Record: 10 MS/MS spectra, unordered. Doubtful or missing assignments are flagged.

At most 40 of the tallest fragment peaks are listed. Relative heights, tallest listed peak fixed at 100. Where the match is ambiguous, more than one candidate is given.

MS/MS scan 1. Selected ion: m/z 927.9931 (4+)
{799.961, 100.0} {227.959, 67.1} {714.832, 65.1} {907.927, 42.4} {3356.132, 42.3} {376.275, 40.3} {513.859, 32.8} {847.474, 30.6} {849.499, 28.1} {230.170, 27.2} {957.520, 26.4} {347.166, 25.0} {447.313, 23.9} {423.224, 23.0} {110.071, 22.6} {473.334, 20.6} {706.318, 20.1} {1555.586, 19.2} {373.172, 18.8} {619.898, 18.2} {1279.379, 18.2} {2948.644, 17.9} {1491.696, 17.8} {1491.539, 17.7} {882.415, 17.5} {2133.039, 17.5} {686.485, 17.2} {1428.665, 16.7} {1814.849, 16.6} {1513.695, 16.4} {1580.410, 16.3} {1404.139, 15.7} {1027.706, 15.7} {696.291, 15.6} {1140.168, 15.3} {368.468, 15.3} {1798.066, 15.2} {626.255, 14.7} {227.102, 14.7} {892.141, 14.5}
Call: (+229.16)-K(+229.16)VIVQPDSSADVPVPPVEEGDEDAEAEAK(+229.16) picked at isotope +1 (prob. 90%)
Annotated peaks: 376.275 -> y1, 447.313 -> y2, 847.474 -> y6, 1814.849 -> y15, 907.927 -> y15^2, 513.859 -> b5^2, 619.898 -> b7^2, 799.961 -> b11^2, 849.499 -> b12^2, 373.172 -> internal SADV, 423.224 -> internal PPVE, 230.170 -> whole tag

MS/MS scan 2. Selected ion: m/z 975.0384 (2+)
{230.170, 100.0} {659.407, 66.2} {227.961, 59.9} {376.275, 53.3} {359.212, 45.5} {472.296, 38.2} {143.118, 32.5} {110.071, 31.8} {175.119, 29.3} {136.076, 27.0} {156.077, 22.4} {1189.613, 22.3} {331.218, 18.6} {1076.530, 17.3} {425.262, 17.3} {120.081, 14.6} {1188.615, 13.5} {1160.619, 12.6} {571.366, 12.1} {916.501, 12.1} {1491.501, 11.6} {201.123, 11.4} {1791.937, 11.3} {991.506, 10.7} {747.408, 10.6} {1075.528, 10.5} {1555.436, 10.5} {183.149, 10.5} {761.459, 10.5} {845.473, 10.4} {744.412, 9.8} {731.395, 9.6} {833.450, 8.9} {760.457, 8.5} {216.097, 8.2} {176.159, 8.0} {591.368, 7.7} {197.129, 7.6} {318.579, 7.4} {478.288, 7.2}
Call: (+229.16)-EIVC(+57.02)TENLTPWK(+229.16) picked at isotope +1 (prob. 99%)
Annotated peaks: 376.275 -> y1, 659.407 -> y3, 760.457 -> y4, 359.212 -> b1, 472.296 -> b2, 571.366 -> b3, 731.395 -> b4, 1075.528 -> b7, 1188.615 -> b8, 331.218 -> a1, 1160.619 -> a8, 230.170 -> whole tag, 761.459 -> y4 isotope, 1076.530 -> b7 isotope, 1189.613 -> b8 isotope

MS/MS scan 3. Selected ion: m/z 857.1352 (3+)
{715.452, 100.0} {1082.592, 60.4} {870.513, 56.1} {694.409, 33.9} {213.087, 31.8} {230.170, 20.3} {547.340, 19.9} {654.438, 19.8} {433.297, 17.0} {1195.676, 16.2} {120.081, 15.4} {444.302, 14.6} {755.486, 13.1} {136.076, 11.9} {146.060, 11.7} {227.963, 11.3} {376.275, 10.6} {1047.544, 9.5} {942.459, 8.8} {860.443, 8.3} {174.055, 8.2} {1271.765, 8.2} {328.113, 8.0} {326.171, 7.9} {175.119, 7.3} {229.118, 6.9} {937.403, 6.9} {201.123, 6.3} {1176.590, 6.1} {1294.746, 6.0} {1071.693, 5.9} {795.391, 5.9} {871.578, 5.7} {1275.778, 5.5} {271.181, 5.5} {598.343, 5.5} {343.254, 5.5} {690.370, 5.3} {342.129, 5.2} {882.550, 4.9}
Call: (+229.16)-LTPITDPDLVVEW(+3.99)YFNGK(+229.16) (prob. 90%)
Annotated peaks: 376.275 -> y1, 433.297 -> y2, 547.340 -> y3, 694.409 -> y4, 1047.544 -> y6, 1176.590 -> y7, 343.254 -> b1, 444.302 -> b2, 654.438 -> b4, 755.486 -> b5, 870.513 -> b6, 1082.592 -> b8, 1195.676 -> b9, 1294.746 -> b10, 201.123 -> internal DL-CO, 213.087 -> internal DP, 229.118 -> internal DL, 326.171 -> internal PDL, 328.113 -> internal DPD, 120.081 -> immonium F, 136.076 -> immonium Y, 230.170 -> whole tag

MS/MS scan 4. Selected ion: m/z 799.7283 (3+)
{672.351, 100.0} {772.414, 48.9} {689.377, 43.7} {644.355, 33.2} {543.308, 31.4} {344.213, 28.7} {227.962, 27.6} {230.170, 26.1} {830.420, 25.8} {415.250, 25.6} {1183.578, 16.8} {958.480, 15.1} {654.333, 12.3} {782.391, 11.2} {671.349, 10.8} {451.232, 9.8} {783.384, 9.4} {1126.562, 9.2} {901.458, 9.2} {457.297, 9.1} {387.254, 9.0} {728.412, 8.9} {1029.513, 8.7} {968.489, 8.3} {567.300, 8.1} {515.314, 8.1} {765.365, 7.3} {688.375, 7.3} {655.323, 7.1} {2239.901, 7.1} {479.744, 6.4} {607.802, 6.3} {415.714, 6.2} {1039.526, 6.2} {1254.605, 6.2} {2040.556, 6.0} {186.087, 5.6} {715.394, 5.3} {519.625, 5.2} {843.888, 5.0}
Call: (+229.16)-NISGNDAGANAGSASVQSPTH(+57.02)R (prob. 70%)
Annotated peaks: 567.300 -> y4, 654.333 -> y5, 782.391 -> y6, 968.489 -> y8, 1039.526 -> y9, 1126.562 -> y10, 1183.578 -> y11, 344.213 -> b1, 457.297 -> b2, 715.394 -> b5, 830.420 -> b6, 901.458 -> b7, 958.480 -> b8, 1029.513 -> b9, 765.365 -> y6-NH3, 230.170 -> whole tag

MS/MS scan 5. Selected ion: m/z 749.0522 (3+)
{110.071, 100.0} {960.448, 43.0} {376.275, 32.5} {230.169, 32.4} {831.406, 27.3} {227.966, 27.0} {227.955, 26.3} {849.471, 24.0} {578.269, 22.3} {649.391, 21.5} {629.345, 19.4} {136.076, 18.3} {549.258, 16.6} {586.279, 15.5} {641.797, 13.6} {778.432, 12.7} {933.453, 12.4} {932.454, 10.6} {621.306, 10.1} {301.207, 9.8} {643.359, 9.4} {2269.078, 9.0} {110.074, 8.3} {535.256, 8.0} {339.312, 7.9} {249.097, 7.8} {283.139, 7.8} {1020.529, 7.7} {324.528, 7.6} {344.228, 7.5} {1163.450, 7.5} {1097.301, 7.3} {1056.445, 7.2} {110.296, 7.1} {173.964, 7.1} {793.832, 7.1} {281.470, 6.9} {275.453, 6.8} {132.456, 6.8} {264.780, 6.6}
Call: (+229.16)-ANVDSDEHGQLAEC(+57.02)LK(+229.16) picked at isotope +1 (prob. 99%)
Annotated peaks: 376.275 -> y1, 649.391 -> y3, 778.432 -> y4, 849.471 -> y5, 301.207 -> b1, 629.345 -> b4, 831.406 -> b6, 960.448 -> b7, 549.258 -> b8^2, 641.797 -> b10^2, 932.454 -> a7, 110.071 -> immonium H, 230.169 -> whole tag, 933.453 -> a7 isotope

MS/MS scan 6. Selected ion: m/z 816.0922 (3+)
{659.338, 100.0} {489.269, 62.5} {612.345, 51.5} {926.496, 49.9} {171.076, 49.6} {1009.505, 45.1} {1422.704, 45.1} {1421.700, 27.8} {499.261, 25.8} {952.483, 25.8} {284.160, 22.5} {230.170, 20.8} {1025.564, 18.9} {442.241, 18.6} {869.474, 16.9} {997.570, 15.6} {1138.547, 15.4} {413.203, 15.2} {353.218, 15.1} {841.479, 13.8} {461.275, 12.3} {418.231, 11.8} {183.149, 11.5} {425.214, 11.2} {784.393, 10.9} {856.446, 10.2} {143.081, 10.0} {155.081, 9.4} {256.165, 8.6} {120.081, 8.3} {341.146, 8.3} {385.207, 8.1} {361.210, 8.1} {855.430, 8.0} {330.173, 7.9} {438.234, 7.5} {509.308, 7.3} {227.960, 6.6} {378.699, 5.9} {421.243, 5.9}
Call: (+229.16)-MGAP(+15.99)GPIGVP(+15.99)GLEGPAGDIGPP(+15.99)GR (prob. 70%)
Annotated peaks: 442.241 -> y4, 499.261 -> y5, 612.345 -> y6, 784.393 -> y8, 855.430 -> y9, 952.483 -> y10, 1009.505 -> y11, 1138.547 -> y12, 1421.700 -> y15, 361.210 -> b1, 418.231 -> b2, 489.269 -> b3, 659.338 -> b5, 869.474 -> b7, 926.496 -> b8, 1025.564 -> b9, 425.214 -> y4-NH3, 461.275 -> a3, 841.479 -> a7, 997.570 -> a9, 143.081 -> internal P(+15.99)G-CO, 155.081 -> internal GP, 171.076 -> internal P(+15.99)G, 284.160 -> internal P(+15.99)GL, 341.146 -> internal PAGD, 413.203 -> internal P(+15.99)GLE, 438.234 -> internal P(+15.99)GPIG, 230.170 -> whole tag, 1422.704 -> y15 isotope

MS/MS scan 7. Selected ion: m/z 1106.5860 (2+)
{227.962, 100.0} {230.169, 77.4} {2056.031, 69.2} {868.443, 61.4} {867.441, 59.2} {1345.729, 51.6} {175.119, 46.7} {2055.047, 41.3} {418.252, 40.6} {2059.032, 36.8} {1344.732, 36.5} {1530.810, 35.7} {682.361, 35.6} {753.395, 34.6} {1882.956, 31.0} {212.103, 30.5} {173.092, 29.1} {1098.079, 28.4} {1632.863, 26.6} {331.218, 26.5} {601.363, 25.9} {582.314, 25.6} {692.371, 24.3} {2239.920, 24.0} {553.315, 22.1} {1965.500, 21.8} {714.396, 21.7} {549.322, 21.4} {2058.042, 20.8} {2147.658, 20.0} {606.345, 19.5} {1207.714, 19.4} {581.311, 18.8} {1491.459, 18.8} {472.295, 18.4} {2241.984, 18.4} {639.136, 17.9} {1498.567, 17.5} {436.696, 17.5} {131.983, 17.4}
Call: (+229.16)-TSYTANPNLQSLSGYPLR picked at isotope +1 (prob. 90%)
Annotated peaks: 175.119 -> y1, 692.371 -> y6, 1344.732 -> y12, 331.218 -> b1, 418.252 -> b2, 581.311 -> b3, 682.361 -> b4, 753.395 -> b5, 867.441 -> b6, 553.315 -> a3, 230.169 -> whole tag, 582.314 -> b3 isotope, 868.443 -> b6 isotope, 1345.729 -> y12 isotope

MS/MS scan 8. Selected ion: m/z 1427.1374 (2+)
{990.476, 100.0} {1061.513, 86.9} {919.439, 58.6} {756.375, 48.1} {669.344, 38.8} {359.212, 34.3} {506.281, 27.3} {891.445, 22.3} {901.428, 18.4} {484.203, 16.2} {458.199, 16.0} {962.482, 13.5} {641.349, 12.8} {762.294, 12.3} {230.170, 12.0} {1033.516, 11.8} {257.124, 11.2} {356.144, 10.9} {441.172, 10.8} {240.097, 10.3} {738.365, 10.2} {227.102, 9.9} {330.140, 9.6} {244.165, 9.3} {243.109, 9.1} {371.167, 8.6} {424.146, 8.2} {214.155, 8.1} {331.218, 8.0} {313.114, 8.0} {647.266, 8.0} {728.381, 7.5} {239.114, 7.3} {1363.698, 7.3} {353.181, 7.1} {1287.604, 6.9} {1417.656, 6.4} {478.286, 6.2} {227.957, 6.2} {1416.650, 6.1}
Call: (+229.16)-EFYSYAAPEEQYDEGASNQQIAN (prob. 90%)
Annotated peaks: 359.212 -> b1, 506.281 -> b2, 669.344 -> b3, 756.375 -> b4, 919.439 -> b5, 990.476 -> b6, 1061.513 -> b7, 1287.604 -> b9, 1416.650 -> b10, 738.365 -> b4-H2O, 901.428 -> b5-H2O, 331.218 -> a1, 478.286 -> a2, 641.349 -> a3, 728.381 -> a4, 891.445 -> a5, 962.482 -> a6, 1033.516 -> a7, 227.102 -> internal PE, 243.109 -> internal NQ, 257.124 -> internal QQ, 330.140 -> internal SNQ, 356.144 -> internal PEE, 371.167 -> internal NQQ, 458.199 -> internal SNQQ, 484.203 -> internal PEEQ, 647.266 -> internal PEEQY, 762.294 -> internal PEEQYD, 230.170 -> whole tag, 1417.656 -> b10 isotope

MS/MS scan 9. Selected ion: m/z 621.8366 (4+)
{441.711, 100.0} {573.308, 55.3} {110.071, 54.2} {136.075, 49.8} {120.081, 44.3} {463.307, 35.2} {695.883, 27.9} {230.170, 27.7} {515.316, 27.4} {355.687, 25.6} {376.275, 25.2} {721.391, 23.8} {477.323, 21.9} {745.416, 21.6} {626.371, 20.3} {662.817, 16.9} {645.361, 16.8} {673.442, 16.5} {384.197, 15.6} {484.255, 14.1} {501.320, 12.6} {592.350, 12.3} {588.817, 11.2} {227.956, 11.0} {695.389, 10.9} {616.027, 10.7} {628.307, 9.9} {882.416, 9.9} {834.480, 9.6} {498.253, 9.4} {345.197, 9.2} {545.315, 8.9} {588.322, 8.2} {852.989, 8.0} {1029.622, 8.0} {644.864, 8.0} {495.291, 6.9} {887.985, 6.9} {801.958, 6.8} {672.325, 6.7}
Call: unidentified

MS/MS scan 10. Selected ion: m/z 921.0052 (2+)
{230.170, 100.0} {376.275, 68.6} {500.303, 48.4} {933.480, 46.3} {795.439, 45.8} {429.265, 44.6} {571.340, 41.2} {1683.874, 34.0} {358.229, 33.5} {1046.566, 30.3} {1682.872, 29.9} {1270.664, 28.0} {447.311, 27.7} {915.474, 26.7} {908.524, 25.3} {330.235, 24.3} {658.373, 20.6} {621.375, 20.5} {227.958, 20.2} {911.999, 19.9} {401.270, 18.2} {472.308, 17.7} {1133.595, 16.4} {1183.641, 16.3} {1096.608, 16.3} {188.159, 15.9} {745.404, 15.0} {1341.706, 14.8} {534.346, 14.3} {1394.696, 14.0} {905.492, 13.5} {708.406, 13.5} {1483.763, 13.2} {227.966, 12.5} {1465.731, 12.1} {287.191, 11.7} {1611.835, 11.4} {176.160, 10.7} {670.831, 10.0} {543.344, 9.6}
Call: (+229.16)-GAAAASSSTISSSSAK(+229.16) (prob. 99%)
Annotated peaks: 376.275 -> y1, 447.311 -> y2, 534.346 -> y3, 621.375 -> y4, 708.406 -> y5, 795.439 -> y6, 908.524 -> y7, 1096.608 -> y9, 1183.641 -> y10, 1270.664 -> y11, 1341.706 -> y12, 1483.763 -> y14, 287.191 -> b1, 358.229 -> b2, 429.265 -> b3, 500.303 -> b4, 571.340 -> b5, 658.373 -> b6, 745.404 -> b7, 933.480 -> b9, 1046.566 -> b10, 1133.595 -> b11, 1394.696 -> b14, 1465.731 -> b15, 915.474 -> b9-H2O, 330.235 -> a2, 401.270 -> a3, 472.308 -> a4, 543.344 -> a5, 905.492 -> a9, 911.999 -> parent-H2O^2, 230.170 -> whole tag

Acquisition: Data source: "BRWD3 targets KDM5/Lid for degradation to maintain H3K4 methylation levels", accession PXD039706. Organism of origin: Drosophila melanogaster. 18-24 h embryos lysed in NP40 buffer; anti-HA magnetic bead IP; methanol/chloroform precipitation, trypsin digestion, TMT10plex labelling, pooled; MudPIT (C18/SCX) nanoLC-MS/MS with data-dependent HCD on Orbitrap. Conditions of this sample: material: embryos; time: 18-24 h after egg laying; extract: anti-HA immunoprecipitation; mixed conditions: BRWD3-HA IP and Oregon-R control IP, 3 replicates each. Proteolysis: trypsin. Instrument: Orbitrap Fusion, HCD.